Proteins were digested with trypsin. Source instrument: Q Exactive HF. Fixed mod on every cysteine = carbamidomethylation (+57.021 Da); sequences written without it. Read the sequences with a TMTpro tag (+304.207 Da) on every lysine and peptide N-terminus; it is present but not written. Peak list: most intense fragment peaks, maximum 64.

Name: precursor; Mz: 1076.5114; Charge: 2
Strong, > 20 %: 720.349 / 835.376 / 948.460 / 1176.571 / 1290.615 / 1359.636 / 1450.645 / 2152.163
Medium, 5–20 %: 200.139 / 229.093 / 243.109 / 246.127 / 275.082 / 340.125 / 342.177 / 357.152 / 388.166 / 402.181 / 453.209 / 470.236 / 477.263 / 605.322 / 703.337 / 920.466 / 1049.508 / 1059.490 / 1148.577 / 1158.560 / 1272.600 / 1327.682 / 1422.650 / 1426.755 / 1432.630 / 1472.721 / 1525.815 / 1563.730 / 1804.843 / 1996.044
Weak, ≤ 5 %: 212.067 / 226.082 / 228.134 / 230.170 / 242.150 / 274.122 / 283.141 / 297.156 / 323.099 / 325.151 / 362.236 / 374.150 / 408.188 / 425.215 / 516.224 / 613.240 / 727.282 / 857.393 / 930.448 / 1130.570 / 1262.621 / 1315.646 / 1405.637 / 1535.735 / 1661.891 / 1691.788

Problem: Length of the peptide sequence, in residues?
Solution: Number of residues: 16.

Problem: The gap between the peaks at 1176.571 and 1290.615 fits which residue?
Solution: The two peaks differ by 114.044; this matches asparagine (N), residue mass 114.043.

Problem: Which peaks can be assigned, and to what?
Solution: [(362.24, "b1 +G"), (477.26, "b2 +D"), (605.32, "b3 +Q"), (720.35, "b4 +D"), (835.38, "b5 +D"), (948.46, "b6 +L"), (1176.57, "b8 +EV"), (1290.62, "b9 +N"), (1450.65, "b10 +C"), (1563.73, "b11 +L"), (1691.79, "b12 +Q"), (930.45, "b6-H2O"), (1059.49, "b7-H2O"), (1158.56, "b8-H2O"), (1272.60, "b9-H2O"), (1432.63, "b10-H2O"), (920.47, "a6"), (1148.58, "a8"), (1262.62, "a9"), (1422.65, "a10"), (1535.74, "a11"), (200.14, "int. NL-CO"), (228.13, "int. NL"), (229.09, "int. NN"), (242.15, "int. LQ"), (243.11, "int. QN"), (246.13, "int. CL-CO"), (274.12, "int. CL"), (275.08, "int. NC"), (342.18, "int. NNL"), (357.15, "int. QNN"), (374.15, "int. VNC"), (388.17, "int. NCL"), (402.18, "int. CLQ"), (470.24, "int. LQNN"), (516.22, "int. NCLQ")]

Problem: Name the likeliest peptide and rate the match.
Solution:
  GDQDDLEVNCLQNNLT [very strong, 99%]

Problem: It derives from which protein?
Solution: Chondroitin sulfate proteoglycan 5 (Cspg5, Q9ERQ6), residues 556 to 571.

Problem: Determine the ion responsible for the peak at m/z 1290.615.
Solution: The peak at m/z 1290.615 is assigned to b9, which represents the first 9 residues (GDQDDLEVN), charge 1+.